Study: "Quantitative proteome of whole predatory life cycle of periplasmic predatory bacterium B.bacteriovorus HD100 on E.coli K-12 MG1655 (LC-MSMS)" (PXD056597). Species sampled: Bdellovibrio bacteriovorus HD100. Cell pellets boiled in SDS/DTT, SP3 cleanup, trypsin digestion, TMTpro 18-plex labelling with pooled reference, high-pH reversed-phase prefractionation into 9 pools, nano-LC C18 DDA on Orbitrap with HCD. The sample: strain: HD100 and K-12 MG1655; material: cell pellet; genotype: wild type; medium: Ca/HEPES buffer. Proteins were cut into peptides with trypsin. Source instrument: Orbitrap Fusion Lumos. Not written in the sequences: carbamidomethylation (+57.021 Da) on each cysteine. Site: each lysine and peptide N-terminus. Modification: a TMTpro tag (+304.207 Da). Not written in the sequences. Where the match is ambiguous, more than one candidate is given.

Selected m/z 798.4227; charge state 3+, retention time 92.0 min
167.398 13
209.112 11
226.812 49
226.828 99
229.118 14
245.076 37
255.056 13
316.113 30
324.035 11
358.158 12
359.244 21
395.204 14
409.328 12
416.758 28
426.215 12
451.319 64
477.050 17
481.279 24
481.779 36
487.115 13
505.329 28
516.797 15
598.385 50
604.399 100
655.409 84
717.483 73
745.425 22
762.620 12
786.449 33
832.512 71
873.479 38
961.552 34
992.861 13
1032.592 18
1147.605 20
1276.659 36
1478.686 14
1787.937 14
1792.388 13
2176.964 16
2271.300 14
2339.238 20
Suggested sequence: TVVLDEADEMLSMGFK (99%)
PTMs: only the fixed ones; Mass error: -2.2 ppm; Explained intensity: 59%; Bond coverage: 13 of 15; Organism: Bdellovibrio bacteriovorus; Neutral mass: 2392.246 Da; Residues the ladder does not order: T1-V2, M10-L11
Peak identities: LD internal = 229.12, DE internal = 245.08, DEA internal = 316.11, LDE internal = 358.16, y1+ = 451.32, b2+ = 505.33, y2+ = 598.39, b3+ = 604.40, y3+ = 655.41, b4+ = 717.48, y4+ = 786.45, b5+ = 832.51, y5+ = 873.48, b6+ = 961.55, b7+ = 1032.59, b8+ = 1147.61, b9+ = 1276.66